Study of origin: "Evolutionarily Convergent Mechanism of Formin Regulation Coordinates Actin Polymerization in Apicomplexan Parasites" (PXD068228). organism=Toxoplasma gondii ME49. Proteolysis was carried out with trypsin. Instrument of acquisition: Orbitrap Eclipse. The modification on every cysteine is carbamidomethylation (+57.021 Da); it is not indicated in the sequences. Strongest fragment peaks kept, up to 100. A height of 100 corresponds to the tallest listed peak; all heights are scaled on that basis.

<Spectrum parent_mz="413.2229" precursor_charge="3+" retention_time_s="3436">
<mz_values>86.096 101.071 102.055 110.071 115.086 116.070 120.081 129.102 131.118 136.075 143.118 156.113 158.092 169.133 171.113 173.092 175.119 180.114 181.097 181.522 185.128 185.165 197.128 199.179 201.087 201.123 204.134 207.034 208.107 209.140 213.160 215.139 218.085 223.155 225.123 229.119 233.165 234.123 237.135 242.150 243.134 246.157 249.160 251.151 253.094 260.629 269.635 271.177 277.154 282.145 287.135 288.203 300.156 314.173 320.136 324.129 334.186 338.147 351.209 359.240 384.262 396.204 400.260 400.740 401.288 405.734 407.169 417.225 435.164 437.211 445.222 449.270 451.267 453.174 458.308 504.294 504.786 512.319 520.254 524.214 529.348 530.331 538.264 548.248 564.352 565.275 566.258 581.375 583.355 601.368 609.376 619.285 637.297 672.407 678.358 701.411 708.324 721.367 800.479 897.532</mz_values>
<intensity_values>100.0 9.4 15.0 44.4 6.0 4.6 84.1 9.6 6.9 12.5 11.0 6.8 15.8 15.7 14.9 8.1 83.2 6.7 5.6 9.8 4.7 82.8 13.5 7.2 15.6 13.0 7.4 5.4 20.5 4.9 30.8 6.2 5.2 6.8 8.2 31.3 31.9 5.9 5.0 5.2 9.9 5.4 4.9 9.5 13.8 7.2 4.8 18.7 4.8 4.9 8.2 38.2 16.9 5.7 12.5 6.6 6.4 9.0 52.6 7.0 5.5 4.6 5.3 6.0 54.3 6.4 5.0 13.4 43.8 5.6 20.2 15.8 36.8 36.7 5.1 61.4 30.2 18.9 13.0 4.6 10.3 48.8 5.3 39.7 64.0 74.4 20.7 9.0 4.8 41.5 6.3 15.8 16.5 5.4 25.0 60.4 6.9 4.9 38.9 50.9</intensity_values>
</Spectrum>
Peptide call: EAHDIAAELLR
Reliability: 99%
Mods: none
Calculated monoisotopic mass: 1236.6463 Da
Error: +0.5 ppm
Matched intensity: 38%
Bonds covered: 9 of 10
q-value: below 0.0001
Protein match: Replication factor C subunit 4, putative (TGME49_210960, A0A125YWJ7)
Position in protein: 273-283
Protein's organism: Toxoplasma gondii
Observed mass: 1236.647 Da
Fragment assignments: 175.119 [y1]; 288.203 [y2]; 401.288 [y3]; 530.331 [y4]; 601.368 [y5]; 672.407 [y6]; 201.087 [b2]; 338.147 [b3]; 453.174 [b4]; 566.258 [b5]; 637.297 [b6]; 158.092 [y1-NH3]; 271.177 [y2-NH3]; 384.262 [y3-NH3]; 512.319 [y4-H2O]; 583.355 [y5-H2O]; 320.136 [b3-H2O]; 435.164 [b4-H2O]; 218.085 [b4-H2O^2]; 548.248 [b5-H2O]; 619.285 [b6-H2O]; 102.055 [a1]; 173.092 [a2]; 538.264 [a5]; 300.156 [int. DIA]; 314.173 [int. AEL]; 324.129 [int. AHD]; 86.096 [Imm-L/I]; 110.071 [Imm-H]
Probably mixed in: VIQPVHLYLR (3+), giving 213.160 [b2]; 451.267 [y3]; 564.352 [y4]; 701.411 [y5]; 800.479 [y6]; 897.532 [y7]